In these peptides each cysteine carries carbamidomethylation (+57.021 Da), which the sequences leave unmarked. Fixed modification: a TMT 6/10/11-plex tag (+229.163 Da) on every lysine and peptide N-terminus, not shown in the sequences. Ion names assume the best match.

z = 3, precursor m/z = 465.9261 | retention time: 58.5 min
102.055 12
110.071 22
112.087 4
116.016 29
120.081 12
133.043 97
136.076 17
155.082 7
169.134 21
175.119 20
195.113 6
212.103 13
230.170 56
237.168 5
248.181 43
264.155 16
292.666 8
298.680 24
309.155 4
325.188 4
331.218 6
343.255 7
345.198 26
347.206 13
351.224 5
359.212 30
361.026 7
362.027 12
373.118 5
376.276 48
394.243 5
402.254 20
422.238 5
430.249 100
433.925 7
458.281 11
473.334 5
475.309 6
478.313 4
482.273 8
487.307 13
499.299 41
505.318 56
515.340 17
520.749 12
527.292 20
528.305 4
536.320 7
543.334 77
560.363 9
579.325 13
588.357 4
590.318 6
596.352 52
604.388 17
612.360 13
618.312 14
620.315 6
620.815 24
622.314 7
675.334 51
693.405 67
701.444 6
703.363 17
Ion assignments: y1 +R (175.119), y4 +PNI (499.299), y5 +P (596.352), y5++ (298.680), y6 +P (693.405), y6++ (347.206), b1 +E (359.212), b2 +A (430.249), b3 +L (543.334), b4 +C (703.363), y4-NH3 (482.273), y5-NH3 (579.325), a1 (331.218), a2 (402.254), a3 (515.340), int(PPN) (309.155), int(PNI) (325.188), int(PPNI) (422.238), imm E (102.055), imm R-NH3 (112.087), imm C(cam) (133.043), cleaved tag (230.170)
Plausible peptides: {"EALCPPPNIR": "high"}
Elemental formula: C58[13C]4H103N16[15N]O17S
Mass error: +1.5 ppm
Backbone bonds with an ion: 7 of 9
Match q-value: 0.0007
From protein: Complement factor H (CFH, A0A8C0S2A6)
Protein's organism: Canis lupus
Observed mass: 1394.756 Da

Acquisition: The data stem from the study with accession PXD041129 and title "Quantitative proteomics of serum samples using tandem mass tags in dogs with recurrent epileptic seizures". Organism of origin: Canis lupus. Serum proteomes of dogs were compared across four groups: healthy controls, idiopathic epilepsy with antiepileptic medication, idiopathic epilepsy without medication, and structural epilepsy. Samples were labeled with TMT six-plex and pooled with an internal standard. Conditions of this sample: material: serum. The digestion used trypsin. Acquisition was done on Q Exactive.